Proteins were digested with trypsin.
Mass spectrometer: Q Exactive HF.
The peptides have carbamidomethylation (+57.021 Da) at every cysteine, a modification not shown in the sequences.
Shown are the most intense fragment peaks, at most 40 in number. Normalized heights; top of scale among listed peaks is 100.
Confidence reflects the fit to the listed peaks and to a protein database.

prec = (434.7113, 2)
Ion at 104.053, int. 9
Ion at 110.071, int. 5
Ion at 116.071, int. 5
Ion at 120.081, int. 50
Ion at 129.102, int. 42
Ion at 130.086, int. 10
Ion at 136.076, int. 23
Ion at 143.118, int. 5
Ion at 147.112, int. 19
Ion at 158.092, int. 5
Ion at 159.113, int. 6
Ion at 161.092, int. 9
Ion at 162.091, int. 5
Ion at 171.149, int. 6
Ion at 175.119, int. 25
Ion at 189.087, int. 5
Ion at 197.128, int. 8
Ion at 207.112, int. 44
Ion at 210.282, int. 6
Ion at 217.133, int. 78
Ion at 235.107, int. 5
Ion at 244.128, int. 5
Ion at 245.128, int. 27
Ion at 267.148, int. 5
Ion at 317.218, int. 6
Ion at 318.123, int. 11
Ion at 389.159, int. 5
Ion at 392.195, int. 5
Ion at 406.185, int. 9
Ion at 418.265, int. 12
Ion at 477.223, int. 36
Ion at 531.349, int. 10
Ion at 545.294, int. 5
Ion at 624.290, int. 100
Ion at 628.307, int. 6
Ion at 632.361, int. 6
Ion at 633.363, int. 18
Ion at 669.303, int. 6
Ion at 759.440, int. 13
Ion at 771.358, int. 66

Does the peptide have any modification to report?
No, nothing to report.

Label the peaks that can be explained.
y1 +R 175.119; y3 +AC 406.185; y4 +A 477.223; y5 +F 624.290; y6 +F 771.358; b2 +PF 245.128; b3 +F 392.195; y1-NH3 158.092; y2-NH3 318.123; y3-NH3 389.159; a2 217.133; Imm-F 120.081

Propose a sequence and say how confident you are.
1. PFFAACR (99%)